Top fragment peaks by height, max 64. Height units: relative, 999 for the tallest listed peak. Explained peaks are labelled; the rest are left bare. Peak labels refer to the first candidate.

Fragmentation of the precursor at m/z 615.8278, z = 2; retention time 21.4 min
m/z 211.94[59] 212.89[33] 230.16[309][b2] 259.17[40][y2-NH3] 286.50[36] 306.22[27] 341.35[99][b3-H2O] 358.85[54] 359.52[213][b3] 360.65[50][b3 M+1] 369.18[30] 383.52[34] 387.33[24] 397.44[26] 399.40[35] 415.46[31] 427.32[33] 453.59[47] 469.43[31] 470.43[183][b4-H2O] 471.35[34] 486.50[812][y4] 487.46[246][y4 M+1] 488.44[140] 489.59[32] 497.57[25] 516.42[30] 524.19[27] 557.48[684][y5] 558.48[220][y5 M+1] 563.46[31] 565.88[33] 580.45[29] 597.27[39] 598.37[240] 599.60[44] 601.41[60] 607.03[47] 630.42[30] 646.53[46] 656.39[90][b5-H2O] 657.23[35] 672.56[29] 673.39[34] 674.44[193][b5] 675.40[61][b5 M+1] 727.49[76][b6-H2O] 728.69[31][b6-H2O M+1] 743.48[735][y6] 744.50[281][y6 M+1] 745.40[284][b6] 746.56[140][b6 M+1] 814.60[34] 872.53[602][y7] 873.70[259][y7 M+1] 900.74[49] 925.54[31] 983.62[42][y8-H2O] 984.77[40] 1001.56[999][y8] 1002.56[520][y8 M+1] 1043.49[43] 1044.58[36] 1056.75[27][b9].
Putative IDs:
1. TKEEWAPLTR, confident
Calculated monoisotopic mass: 1229.6404 Da
Mass error: +0.5 ppm
Intensity explained: 81%
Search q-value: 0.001
Source protein: Secreted esterase (SLIV_22430, A0ABM5R5E8)
Protein's organism: Streptomyces lividans
Observed mass: 1229.641 Da

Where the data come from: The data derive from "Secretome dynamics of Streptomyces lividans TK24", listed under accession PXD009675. The origin of the sample is Streptomyces lividans TK24. Sample details: strain: TK24; material: culture supernatant (secretome); medium: minimal medium; time: late-log exponential phase; method: in-solution digestion. Enzyme: trypsin. Tandem mass spectra were obtained by CID. Fragments were measured at unit resolution, so match them within 0.5 m/z.